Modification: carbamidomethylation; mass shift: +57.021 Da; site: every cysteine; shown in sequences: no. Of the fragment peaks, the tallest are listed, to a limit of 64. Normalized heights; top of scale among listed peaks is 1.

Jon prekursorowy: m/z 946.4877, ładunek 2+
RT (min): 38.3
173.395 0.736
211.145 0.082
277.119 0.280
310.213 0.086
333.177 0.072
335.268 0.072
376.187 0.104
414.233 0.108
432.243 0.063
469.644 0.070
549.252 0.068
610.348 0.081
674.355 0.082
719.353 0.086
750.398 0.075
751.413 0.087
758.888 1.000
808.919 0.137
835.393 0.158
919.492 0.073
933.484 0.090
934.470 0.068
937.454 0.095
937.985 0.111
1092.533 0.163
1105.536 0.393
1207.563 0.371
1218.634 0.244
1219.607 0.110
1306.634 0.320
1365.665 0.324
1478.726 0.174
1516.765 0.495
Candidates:
1) ATQLLM(+15.99)LGDTISAEVADK | very likely, 90%
Modifications: oxidation on M6 | Elemental formula: C80H138N20O30S | Calculated mass: 1890.9608 Da | Precursor mass error: +0.0 ppm | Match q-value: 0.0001 | Protein: 1,2-epoxyphenylacetyl-CoA isomerase (paaG2, A0A0D8FQ71) | Position in protein: 173-190 | Observed mass: 1890.961 Da
Fragment assignments:
333.18,y3
432.24,y4
719.35,y7
933.48,y9
1105.54,y11
1218.63,y12
1365.67,y13
1478.73,y14
414.23,b4
674.36,b6
937.99,precursor-NH3²⁺

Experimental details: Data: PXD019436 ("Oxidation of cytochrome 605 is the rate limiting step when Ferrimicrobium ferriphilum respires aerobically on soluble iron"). Sample origin: Ferrimicrobium acidiphilum DSM 19497. Proteolysis: trypsin. Instrument: Orbitrap Fusion; fragmentation: HCD.